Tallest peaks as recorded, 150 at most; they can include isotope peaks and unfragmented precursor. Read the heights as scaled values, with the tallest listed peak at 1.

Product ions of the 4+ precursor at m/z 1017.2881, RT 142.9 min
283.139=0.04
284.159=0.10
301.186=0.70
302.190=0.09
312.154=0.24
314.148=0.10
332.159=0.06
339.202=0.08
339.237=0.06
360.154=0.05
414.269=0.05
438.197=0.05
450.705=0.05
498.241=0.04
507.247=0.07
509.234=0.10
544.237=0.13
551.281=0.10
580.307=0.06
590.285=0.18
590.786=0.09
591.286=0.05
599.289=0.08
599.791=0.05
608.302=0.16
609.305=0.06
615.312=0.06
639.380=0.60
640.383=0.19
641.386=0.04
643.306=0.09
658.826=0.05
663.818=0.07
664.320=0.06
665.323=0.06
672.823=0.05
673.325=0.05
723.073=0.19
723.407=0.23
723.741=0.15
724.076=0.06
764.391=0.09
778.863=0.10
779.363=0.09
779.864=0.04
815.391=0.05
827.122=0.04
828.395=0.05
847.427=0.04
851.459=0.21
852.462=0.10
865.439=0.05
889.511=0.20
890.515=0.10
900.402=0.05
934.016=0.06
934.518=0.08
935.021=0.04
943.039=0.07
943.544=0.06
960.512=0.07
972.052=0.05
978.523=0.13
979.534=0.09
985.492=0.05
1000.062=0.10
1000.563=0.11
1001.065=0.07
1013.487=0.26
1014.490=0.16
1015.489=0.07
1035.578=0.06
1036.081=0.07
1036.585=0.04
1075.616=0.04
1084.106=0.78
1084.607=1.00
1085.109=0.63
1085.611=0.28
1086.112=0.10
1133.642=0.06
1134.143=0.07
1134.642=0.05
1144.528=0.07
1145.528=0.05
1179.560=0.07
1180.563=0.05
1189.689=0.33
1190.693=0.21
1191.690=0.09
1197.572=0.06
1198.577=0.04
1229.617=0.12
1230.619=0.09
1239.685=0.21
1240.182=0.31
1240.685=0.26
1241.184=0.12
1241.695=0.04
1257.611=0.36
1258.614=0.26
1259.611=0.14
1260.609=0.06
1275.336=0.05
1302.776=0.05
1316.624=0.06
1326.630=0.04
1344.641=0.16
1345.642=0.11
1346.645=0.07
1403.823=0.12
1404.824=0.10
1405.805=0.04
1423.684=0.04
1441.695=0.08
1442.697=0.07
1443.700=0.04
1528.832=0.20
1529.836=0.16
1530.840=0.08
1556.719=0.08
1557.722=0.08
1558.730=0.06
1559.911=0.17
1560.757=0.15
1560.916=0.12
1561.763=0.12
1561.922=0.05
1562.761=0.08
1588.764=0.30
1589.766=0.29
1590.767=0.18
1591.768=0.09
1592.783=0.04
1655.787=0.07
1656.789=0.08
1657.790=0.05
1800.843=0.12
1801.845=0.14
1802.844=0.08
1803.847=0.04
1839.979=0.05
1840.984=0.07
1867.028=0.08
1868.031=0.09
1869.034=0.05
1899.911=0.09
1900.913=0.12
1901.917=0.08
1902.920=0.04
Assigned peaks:
  1084.607 y22²⁺ iso1
  1084.106 y22²⁺
  301.186 y3
  1085.109 y22²⁺ iso2
  639.380 y6
  1257.611 b11
  1189.689 y11
  1240.182 y25²⁺ iso1
  1588.764 b14
  1589.766 b14 iso1
  1085.611 y22²⁺ iso3
  1258.614 b11 iso1
  1240.685 y25²⁺ iso2
  312.154 internal PDV
  723.407 y22³⁺ iso1
  1190.693 y11 iso1
  851.459 y8
  1239.685 y25²⁺
  723.073 y22³⁺
  640.383 y6 iso1
  1590.767 b14 iso2
  1559.911 y15
  723.741 y22³⁺ iso2
  1259.611 b11 iso2
  1801.845 b16 iso1
  544.237 internal PSFPD
  1229.617 a11
  1560.916 y15 iso1
  1241.184 y25²⁺ iso3
  1403.823 y13
  1800.843 b16
  1900.913 b17 iso1
  1000.563 y20²⁺ iso1
  852.462 y8 iso1
  284.159 y3-NH3
  1000.062 y20²⁺
  509.234 internal PAGGPE
  1404.824 y13 iso1
  551.281 internal PDPQI
  314.148 internal PSF-H2O
  302.190 y3 iso1
  643.306 internal PSFPDV
  1191.690 y11 iso2
  1899.911 b17
  1230.619 a11 iso1
  1591.768 b14 iso3
  339.202 internal PQI
  1802.844 b16 iso2
  1901.917 b17 iso2
  1441.695 b13
  943.039 y18²⁺
  1036.081 y21²⁺ iso1
  1001.065 y20²⁺ iso2
  1442.697 b13 iso1
  1144.528 b10
  1134.143 y23²⁺ iso1
  1133.642 y23²⁺
  724.076 y22³⁺ iso3
  332.159 internal PSF
  1260.609 b11 iso3
  943.544 y18²⁺ iso1
  339.237 internal PLK
  1035.578 y21²⁺
  360.154 internal FPD
  414.269 y4
  1561.922 y15 iso2
  1134.642 y23²⁺ iso2
  815.391 b7
  438.197 internal PDPQ
  1302.776 y12
  1145.528 b10 iso1
  283.139 internal PAGG
  1036.585 y21²⁺ iso2
  1423.684 b13-H2O
  1803.847 b16 iso3
  1902.920 b17 iso3
  641.386 y6 iso2
  1443.700 b13 iso2
  1075.616 y10-NH3
Proposed sequence: MLPAMDRPMTLPSFPDVPAGGPEVGVTLPLKPDPQIPGK (confidence 95%)
Modified residues: none
Error: +2.3 ppm
Explained intensity: 69%
Backbone bonds with an ion: 18 of 38
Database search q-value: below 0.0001
From protein: Fetuin B (LOC115591718, A0A671VS13)
Location: 514-552
Protein's organism: Sparus aurata
Precursor neutral mass: 4065.123 Da
Stretches of unproven order: M1-R7, P8-T10, P12-S13, P15-D16, P22-V24, G25-V26, P29-K31, P32-D33, P34-Q35, P37-K39

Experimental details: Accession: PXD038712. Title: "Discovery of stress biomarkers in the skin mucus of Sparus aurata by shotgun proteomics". Organism: Sparus aurata. Experimental condition: material: skin mucus; treatment: hypoxia. Digestion was done with trypsin. Spectra from Q Exactive.